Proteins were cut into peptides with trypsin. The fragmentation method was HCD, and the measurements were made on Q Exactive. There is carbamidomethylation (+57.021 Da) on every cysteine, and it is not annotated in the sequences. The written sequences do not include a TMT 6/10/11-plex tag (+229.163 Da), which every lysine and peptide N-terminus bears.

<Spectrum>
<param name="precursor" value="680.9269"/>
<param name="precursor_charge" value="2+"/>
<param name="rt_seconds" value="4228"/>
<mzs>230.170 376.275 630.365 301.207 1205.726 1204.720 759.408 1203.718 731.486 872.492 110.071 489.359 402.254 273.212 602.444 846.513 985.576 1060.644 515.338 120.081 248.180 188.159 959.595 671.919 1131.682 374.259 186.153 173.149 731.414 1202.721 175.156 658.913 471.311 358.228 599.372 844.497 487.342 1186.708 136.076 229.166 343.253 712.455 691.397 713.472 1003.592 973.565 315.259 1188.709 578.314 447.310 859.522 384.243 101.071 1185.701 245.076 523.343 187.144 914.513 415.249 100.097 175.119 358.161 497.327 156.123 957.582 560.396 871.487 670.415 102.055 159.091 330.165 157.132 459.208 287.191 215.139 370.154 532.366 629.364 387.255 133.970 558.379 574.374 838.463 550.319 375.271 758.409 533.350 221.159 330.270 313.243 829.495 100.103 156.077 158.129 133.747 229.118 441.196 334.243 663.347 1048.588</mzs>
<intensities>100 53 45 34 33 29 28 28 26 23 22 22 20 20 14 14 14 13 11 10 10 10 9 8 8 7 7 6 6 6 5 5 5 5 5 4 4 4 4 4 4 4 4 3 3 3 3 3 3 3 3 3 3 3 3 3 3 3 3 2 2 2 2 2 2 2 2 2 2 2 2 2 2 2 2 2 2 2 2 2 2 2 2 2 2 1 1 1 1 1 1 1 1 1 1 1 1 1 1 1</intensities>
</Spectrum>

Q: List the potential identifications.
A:
- ATLDELLK (confident, 99%)

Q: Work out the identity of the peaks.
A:
y1: 376.275
y2: 489.359
y3: 602.444
y4: 731.486
y5: 846.513
y6: 959.595
y7: 1060.644
b1: 301.207
b2: 402.254
b3: 515.338
b4: 630.365
b5: 759.408
b6: 872.492
b7: 985.576
y4-H2O: 713.472
y5-NH3^2: 415.249
b2-H2O: 384.243
b3-H2O: 497.327
a1: 273.212
a2: 374.259
a3: 487.342
a5: 731.414
a6: 844.497
a7: 957.582
p-H2O^2: 671.919
int TL-CO: 187.144
int TL: 215.139
int LD: 229.118
int DE: 245.076
int TLD: 330.165
int LDE: 358.161
int TLDE: 459.208
E immonium: 102.055
whole tag: 230.170